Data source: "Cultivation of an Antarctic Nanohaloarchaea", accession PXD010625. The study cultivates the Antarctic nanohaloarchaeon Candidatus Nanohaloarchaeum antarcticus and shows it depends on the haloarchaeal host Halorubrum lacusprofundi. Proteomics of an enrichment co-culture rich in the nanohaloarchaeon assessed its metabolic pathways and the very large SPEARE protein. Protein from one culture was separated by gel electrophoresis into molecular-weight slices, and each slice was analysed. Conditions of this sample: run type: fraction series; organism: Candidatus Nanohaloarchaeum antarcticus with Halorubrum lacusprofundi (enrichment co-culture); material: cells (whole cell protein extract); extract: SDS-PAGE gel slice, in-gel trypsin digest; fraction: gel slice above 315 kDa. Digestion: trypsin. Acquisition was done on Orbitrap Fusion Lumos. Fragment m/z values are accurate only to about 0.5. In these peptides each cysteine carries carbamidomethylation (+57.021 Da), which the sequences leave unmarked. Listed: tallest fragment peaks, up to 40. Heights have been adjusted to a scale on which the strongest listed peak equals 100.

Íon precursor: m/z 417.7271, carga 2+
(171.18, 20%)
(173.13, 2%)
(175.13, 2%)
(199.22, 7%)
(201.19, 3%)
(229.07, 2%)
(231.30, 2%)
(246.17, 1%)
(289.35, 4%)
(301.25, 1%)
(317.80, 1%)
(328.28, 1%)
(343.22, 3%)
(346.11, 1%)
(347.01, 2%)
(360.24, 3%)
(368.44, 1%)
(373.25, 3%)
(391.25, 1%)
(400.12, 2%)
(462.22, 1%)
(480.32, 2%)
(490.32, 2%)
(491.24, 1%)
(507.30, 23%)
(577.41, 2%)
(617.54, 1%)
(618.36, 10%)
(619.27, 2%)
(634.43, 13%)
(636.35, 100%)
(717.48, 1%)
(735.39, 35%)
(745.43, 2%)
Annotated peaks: 175.13 (y1+ +R); 246.17 (y2+ +A); 360.24 (y3+ +N); 507.30 (y4+ +F); 636.35 (y5+ +E); 735.39 (y6+ +V); 199.22 (b2+ +VV); 229.07 (y2-NH3+); 343.22 (y3-NH3+); 618.36 (y5-H2O+); 171.18 (a2+)
Peptide call: VVEFNAR (very high)
Modified residues: none
Calculated monoisotopic mass: 833.4396 Da
Precursor error: +0.1 ppm
Intensity explained: 80%
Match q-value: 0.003
Stretches of unproven order: none